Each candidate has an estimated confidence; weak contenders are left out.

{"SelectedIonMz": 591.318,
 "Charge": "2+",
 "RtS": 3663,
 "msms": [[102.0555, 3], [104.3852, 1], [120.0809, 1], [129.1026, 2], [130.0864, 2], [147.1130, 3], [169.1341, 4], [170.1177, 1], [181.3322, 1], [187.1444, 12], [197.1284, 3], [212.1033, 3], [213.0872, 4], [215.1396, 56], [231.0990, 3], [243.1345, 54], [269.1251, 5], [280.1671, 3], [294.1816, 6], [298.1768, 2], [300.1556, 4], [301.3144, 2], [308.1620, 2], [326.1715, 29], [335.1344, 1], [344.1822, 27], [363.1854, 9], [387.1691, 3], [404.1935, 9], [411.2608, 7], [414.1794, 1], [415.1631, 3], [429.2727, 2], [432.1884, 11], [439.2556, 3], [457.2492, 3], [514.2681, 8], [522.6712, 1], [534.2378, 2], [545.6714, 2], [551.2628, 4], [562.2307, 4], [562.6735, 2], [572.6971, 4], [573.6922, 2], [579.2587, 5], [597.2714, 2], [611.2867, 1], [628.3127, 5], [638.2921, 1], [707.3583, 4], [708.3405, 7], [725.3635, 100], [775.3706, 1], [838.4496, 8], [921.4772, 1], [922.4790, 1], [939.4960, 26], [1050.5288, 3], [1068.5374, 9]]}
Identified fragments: 147.1130 (y1 +K), 294.1816 (y2 +F), 457.2492 (y3 +Y), 514.2681 (y4 +G), 628.3127 (y5 +N), 725.3635 (y6 +P), 363.1854 (y6 2+), 838.4496 (y7 +I), 939.4960 (y8 +T), 1068.5374 (y9 +E), 243.1345 (b2 +IE), 344.1822 (b3 +T), 129.1026 (y1-H2O), 130.0864 (y1-NH3), 611.2867 (y5-NH3), 708.3405 (y6-NH3), 921.4772 (y8-H2O), 1050.5288 (y9-H2O), 326.1715 (b3-H2O), 439.2556 (b4-H2O), 215.1396 (a2), 212.1033 (int PN), 213.0872 (int ET-H2O), 231.0990 (int ET), 269.1251 (int PNG), 335.1344 (int NGY), 432.1884 (int PNGY), 579.2587 (int PNGYF), 102.0555 (E immonium), 120.0809 (F immonium), 922.4790 (y8-H2O 13C)
Peptide: IETIPNGYFK (confidence 0.99)
Elemental formula: C56H84N12O16
Monoisotopic mass: 1180.6128 Da

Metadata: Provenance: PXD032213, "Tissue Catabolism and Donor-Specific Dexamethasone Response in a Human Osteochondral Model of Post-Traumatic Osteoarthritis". Sample species: Homo sapiens. Experimental condition: material: articular cartilage; clinical group: normal (Collins grade 0-1); treatment: no treatment; time: 21 days culture; medium: low-glucose phenol red-free DMEM. Proteolytic enzyme: trypsin. Instrument used: Q Exactive HF-X. Fragmentation used: HCD.